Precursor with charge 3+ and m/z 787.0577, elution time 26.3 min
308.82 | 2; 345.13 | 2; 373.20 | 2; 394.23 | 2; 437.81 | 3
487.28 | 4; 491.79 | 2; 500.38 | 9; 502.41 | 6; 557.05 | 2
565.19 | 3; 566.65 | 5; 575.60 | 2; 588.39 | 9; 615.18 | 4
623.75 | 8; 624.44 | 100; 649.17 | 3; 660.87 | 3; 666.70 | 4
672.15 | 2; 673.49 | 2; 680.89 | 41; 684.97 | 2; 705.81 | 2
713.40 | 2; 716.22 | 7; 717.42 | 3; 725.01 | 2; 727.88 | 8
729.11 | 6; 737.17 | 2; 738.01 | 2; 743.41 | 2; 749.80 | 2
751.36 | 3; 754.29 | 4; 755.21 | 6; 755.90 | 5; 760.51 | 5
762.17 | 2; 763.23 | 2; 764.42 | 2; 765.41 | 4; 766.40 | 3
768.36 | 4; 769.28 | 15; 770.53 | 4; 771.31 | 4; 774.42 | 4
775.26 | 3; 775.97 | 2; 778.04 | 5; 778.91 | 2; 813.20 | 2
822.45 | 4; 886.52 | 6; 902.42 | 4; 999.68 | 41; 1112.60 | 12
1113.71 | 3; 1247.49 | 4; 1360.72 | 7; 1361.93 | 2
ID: [TMT6plex]-RTEEEEEDLPDAQTAAK[Acetyl]R (99%)
Modified residues: a TMT 6/10/11-plex tag on the N-terminus and acetylation on K17 | Elemental formula: C94[13C]4H160N27[15N]O39 | Calculated mass: 2358.1502 Da | Precursor error: +0.5 ppm | Cleavages seen: 7 of 17 | Source protein: Regulator of G-protein signaling 10 (RGS10, O43665) | Location: 157-174 | Taxon: Homo sapiens | Order not shown by the fragments: R1-E5, E7-D8, D11-A12, T14-R18
Assignments:
308.82 | 2 (?); 345.13 | 2 (?); 373.20 | 2 (?); 394.23 | 2 (?); 437.81 | 3 (b5++)
487.28 | 4 (?); 491.79 | 2 (?); 500.38 | 9 (y9++); 502.41 | 6 (b6++); 557.05 | 2 (?)
565.19 | 3 (?); 566.65 | 5 (?); 575.60 | 2 (?); 588.39 | 9 (y5); 615.18 | 4 (?)
623.75 | 8 (?); 624.44 | 100 (b8++); 649.17 | 3 (?); 660.87 | 3 (?); 666.70 | 4 (?)
672.15 | 2 (?); 673.49 | 2 (?); 680.89 | 41 (b9++); 684.97 | 2 (?); 705.81 | 2 (?)
713.40 | 2 (?); 716.22 | 7 (?); 717.42 | 3 (?); 725.01 | 2 (?); 727.88 | 8 (?)
729.11 | 6 (?); 737.17 | 2 (?); 738.01 | 2 (?); 743.41 | 2 (y13++); 749.80 | 2 (?)
751.36 | 3 (?); 754.29 | 4 (?); 755.21 | 6 (?); 755.90 | 5 (?); 760.51 | 5 (?)
762.17 | 2 (?); 763.23 | 2 (?); 764.42 | 2 (?); 765.41 | 4 (?); 766.40 | 3 (?)
768.36 | 4 (?); 769.28 | 15 (?); 770.53 | 4 (?); 771.31 | 4 (?); 774.42 | 4 (?)
775.26 | 3 (?); 775.97 | 2 (?); 778.04 | 5 (?); 778.91 | 2 (?); 813.20 | 2 (?)
822.45 | 4 (b12++); 886.52 | 6 (b13++); 902.42 | 4 (y8); 999.68 | 41 (y9); 1112.60 | 12 (y10)
1113.71 | 3 (y10 M+1); 1247.49 | 4 (b8); 1360.72 | 7 (b9); 1361.93 | 2 (?)

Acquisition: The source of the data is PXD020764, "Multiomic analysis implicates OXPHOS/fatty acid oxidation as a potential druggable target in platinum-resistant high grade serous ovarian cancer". The sample was prepared from Homo sapiens. The sample: material: cells; health: high grade serous ovarian cancer; extract: acetyl-lysine peptide enrichment (acetylome); multiplexed conditions: cell line pairs (platinum-sensitive and resistant), carboplatin 8 h, 24 h or vehicle, plus bridge channel. Proteins were cut into peptides with trypsin. Instrument used: Orbitrap Fusion. Fragmentation used: CID. MS2 resolution: low (0.5 m/z tolerance).